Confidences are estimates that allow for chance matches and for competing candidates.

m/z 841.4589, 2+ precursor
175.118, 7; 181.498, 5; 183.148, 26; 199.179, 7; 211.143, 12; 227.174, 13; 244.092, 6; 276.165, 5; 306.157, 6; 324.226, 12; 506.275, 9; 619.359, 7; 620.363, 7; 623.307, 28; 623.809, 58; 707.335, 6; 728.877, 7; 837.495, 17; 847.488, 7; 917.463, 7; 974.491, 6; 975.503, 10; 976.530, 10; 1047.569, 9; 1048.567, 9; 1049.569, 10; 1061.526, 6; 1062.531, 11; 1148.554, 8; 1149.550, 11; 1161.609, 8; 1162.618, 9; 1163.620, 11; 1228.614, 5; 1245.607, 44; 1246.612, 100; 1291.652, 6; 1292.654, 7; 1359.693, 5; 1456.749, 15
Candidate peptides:
* LLPIPSSGPLGSSAETR (confidence 0.99)
Calculated mass: 1680.9046 Da
Mass error: -0.8 ppm
Peaks accounted for:
175.118 y1 +R
276.165 y2 +T
707.335 y7
917.463 y9 +PL
974.491 y10 +G
1061.526 y11 +S
1148.554 y12 +S
1245.607 y13 +P
623.307 y13(2+)
227.174 b2 +LL
324.226 b3 +P
199.179 a2

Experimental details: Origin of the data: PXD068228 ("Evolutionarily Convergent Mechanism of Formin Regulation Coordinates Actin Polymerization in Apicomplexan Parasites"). Organism: Toxoplasma gondii ME49. Sample details: strain: ME49; extract: in-gel tryptic digest. Proteins were digested with trypsin. The mass spectrometer was Orbitrap Eclipse.